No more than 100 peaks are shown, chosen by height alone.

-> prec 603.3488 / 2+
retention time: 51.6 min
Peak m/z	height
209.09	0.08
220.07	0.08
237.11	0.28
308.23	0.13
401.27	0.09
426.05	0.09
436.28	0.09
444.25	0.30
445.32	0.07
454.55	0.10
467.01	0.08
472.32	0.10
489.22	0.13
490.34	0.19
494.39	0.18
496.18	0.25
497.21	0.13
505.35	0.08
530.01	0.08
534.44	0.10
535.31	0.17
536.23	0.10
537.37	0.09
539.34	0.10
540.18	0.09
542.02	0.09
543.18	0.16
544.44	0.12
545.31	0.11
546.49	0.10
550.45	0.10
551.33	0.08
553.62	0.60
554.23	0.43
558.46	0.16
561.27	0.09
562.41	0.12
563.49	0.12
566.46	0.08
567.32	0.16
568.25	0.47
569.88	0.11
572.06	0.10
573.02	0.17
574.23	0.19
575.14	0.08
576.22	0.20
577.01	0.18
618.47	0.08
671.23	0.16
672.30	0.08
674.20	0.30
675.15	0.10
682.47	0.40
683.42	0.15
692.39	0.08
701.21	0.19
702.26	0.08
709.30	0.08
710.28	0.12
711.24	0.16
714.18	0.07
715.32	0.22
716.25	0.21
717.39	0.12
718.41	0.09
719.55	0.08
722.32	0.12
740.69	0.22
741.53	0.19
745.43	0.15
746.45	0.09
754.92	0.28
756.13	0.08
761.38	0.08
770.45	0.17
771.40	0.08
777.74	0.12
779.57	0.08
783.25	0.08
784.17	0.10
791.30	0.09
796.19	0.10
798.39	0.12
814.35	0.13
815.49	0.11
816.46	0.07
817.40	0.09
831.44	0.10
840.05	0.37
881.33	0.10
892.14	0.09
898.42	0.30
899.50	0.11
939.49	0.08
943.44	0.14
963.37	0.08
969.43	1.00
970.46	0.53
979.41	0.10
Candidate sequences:
1. VHAQVQQFLK(+8) (99%)
PTMs: a heavy SILAC label on K10 | Molecular formula: C49[13C]6H88N14[15N]2O14 | Calculated mass: 1204.6808 Da | Error: +1.9 ppm | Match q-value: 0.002 | Source protein: WASH complex subunit 5 (WASHC5, Q12768) | Location: 337-346 | Species: Homo sapiens | Precursor neutral mass: 1204.683 Da
Peak annotations: [(543.18, "y4"), (671.23, "y5"), (770.45, "y6"), (898.42, "y7"), (969.43, "y8"), (553.62, "y9(2+)"), (237.11, "b2"), (308.23, "b3"), (436.28, "b4"), (535.31, "b5"), (791.30, "b7"), (209.09, "a2"), (672.30, "y5 M+1"), (771.40, "y6 M+1"), (899.50, "y7 M+1"), (970.46, "y8 M+1")]

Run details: Sample source (organism): Homo sapiens. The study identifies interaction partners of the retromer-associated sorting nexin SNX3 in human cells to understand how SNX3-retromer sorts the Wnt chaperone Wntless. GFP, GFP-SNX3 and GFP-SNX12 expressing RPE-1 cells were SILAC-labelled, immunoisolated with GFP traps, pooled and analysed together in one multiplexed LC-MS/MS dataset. Experimental condition: strain: RPE-1; material: cell lysate; extract: GFP nanotrap immunoprecipitation; silac channels: GFP (light), GFP-SNX3 (medium), GFP-SNX12 (heavy). The digesting enzyme was trypsin. Instrument used: LTQ Orbitrap Velos. Fragmentation used: CID. Fragment masses are of low resolution, good to about 0.5 m/z.